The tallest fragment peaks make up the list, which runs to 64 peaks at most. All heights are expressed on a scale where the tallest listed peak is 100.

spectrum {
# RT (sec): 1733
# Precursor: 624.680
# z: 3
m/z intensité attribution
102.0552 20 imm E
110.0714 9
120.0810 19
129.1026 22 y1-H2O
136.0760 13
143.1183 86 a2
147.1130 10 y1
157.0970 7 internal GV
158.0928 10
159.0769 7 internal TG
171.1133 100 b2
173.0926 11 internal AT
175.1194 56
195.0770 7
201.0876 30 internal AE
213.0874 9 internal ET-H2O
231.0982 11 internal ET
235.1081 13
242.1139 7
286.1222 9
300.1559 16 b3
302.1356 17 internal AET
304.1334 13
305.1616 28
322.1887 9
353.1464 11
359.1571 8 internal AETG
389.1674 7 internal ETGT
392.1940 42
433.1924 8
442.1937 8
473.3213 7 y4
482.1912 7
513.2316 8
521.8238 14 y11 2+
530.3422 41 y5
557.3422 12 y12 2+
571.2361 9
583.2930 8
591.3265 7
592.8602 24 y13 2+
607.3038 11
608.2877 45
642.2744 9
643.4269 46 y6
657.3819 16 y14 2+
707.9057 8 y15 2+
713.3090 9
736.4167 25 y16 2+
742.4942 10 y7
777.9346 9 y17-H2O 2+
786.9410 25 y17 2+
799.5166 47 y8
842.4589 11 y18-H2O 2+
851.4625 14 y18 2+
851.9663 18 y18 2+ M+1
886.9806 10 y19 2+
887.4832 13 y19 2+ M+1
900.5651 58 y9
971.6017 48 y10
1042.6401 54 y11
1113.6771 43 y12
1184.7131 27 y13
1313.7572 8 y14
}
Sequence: VAETGTEAAAATGVIGGIRK (99%)
Mods: none | Monoisotopic mass: 1871.0112 Da | Share of listed intensity explained: 72% | Cleavages seen: 17 of 19 | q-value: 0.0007 | Protein match: Serine protease inhibitor A3K (Serpina3k, P07759) | Protein positions: 365-384 | Species: Mus musculus | Observed mass: 1871.018 Da | Specificity: one end was not made by the enzyme | Residues the ladder does not order: G17-R19

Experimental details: Organism(s): Mus musculus. Recorded for this sample: material: blood plasma. Digestion of the proteins employed trypsin. Fragmentation was done with HCD.